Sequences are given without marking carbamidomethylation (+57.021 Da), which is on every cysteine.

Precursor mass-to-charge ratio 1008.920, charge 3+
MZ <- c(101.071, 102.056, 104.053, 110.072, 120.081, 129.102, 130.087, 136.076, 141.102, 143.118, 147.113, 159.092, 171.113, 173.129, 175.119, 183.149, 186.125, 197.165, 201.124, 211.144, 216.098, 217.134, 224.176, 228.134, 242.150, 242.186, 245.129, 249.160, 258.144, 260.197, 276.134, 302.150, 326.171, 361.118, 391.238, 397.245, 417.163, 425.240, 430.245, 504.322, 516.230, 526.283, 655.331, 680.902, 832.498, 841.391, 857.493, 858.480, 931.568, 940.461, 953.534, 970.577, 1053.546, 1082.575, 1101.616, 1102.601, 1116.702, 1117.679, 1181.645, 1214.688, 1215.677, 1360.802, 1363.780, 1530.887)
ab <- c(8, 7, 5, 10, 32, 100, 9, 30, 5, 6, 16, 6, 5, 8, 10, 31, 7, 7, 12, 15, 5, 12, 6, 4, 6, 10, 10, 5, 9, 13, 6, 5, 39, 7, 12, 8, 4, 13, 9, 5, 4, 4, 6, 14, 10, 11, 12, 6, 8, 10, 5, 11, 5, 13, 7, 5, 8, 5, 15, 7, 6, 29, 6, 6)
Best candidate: KLPIDVTEGEVISLGLPFGKVTNLLMLK - 90%
Mods: none | Elemental formula: C140H238N32O39S | Calculated monoisotopic mass: 3023.7345 Da | Protein: Polypyrimidine tract-binding protein 1 (PTBP1, P26599) | Species: Homo sapiens | Residues the ladder does not order: K1-L2, P3-G9, I12-L16, P17-K20, T22-L24
Peak labels:
147.113 y1
260.197 y2
391.238 y3
504.322 y4
832.498 y7
931.568 y8
1360.802 y12
680.902 y12++
242.186 b2
953.534 b9
1082.575 b10
1181.645 b11
129.102 y1-H2O
130.087 y1-NH3
224.176 b2-H2O
258.144 int SLG
302.150 int PFG
326.171 int PID
417.163 int TEGE
425.240 int PIDV
430.245 int PFGK
655.331 int PIDVTE
102.056 imm. E
104.053 imm. M
120.081 imm. F

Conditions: Source species: Homo sapiens. Sample details: material: peripheral blood mononuclear cells; treatment: inflammatory stimulation plus dexamethasone; extract: nuclear proteins; method: Q Exactive LC-MS/MS. The protein sample was treated with trypsin for digestion. Fragmentation = HCD.